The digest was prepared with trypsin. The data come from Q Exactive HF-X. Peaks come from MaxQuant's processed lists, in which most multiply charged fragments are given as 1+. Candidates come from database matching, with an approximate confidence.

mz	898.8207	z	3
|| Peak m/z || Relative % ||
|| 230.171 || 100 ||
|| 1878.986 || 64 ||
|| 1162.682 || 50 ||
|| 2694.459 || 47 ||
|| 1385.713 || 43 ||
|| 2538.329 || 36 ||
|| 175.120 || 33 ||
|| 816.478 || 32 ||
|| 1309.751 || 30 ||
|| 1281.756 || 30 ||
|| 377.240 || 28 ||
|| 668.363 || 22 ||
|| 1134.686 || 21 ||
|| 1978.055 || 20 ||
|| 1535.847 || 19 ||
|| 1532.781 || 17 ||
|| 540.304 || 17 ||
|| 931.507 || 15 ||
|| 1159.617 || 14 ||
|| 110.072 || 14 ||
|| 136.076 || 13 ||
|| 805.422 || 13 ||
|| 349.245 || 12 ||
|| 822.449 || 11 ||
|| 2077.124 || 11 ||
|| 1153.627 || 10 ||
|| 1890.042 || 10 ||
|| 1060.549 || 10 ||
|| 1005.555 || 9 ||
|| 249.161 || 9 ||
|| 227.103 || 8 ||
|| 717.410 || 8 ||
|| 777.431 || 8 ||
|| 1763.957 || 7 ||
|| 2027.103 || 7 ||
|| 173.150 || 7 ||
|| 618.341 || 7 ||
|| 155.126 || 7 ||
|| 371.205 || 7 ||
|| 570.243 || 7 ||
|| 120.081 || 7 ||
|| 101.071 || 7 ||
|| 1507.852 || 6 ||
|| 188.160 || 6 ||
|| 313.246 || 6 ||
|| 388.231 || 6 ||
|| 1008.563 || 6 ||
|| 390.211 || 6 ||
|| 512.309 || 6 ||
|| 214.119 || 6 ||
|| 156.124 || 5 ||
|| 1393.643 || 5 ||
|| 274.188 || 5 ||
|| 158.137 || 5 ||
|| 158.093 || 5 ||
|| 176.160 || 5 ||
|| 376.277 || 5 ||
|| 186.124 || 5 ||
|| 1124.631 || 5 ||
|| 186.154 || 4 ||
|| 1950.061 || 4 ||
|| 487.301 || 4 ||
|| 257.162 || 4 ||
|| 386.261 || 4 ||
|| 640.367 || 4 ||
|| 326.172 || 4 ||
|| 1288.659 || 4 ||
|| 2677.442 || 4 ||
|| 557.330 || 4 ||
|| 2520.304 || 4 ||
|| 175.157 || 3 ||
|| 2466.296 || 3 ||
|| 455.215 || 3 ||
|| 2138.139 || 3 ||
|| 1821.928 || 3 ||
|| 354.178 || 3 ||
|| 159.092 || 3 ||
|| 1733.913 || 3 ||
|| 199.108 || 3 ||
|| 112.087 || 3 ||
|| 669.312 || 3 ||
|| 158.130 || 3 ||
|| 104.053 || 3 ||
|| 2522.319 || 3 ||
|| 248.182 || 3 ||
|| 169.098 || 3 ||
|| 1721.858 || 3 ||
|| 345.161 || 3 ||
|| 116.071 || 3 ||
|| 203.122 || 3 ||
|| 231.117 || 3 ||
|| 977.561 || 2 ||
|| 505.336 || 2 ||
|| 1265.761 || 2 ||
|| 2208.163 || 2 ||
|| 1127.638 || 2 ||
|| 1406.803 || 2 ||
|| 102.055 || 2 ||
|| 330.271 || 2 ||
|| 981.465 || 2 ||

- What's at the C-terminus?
  R, that is, arginine.

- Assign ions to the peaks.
  y1+ at 175.120, y2+ at 274.188, y3+ at 388.231, y4+ at 487.301, y5+ at 618.341, y6+ at 717.410, y7+ at 816.478, y8+ at 931.507, y9+ at 1060.549, y10+ at 1159.617, y11+ at 1288.659, y12+ at 1385.713, y13+ at 1532.781, y14+ at 1890.042, y15+ at 2027.103, b1+ at 377.240, b2+ at 540.304, b3+ at 668.363, b4+ at 805.422, b5+ at 1162.682, b6+ at 1309.751, b7+ at 1406.803, b8+ at 1535.847, b10+ at 1763.957, b11+ at 1878.986, b12+ at 1978.055, b13+ at 2077.124, b14+ at 2208.163, y1-NH3+ at 158.093, y2-NH3+ at 257.162, y3-NH3+ at 371.205, y16-NH3+ at 2138.139, a1+ at 349.245, a2+ at 512.309, a3+ at 640.367, a4+ at 777.431, a5+ at 1134.686, a6+ at 1281.756, a8+ at 1507.852, a12+ at 1950.061, precursor+ at 2694.459, int VN-CO at 186.124, int PE-CO at 199.108, int VM-CO at 203.122, int VN at 214.119, int PE at 227.103, int VM at 231.117, int PEV at 326.172, int MVN at 345.161, int PEVE at 455.215, int K[TMT6plex]F at 505.336, int PEVED at 570.243, int PEVEDV at 669.312, imm(Q) at 101.071, imm(E) at 102.055, imm(M) at 104.053, imm(H) at 110.072, imm(R-NH3) at 112.087, imm(F) at 120.081, imm(Y) at 136.076, tag ion at 230.171

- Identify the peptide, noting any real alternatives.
  - [TMT6plex]-FYQHK[TMT6plex]FPEVEDVVMVNVR (0.99)

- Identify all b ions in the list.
  b1, b2, b3, b4, b5, b6, b7, b8, b10, b11, b12, b13 and b14.

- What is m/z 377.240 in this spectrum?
  What appears at m/z 377.240 is b1+, namely the first residue (F), charge 1+.

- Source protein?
  Eukaryotic translation initiation factor 2 subunit 1 (EIF2S1, P05198), residues 8 to 25.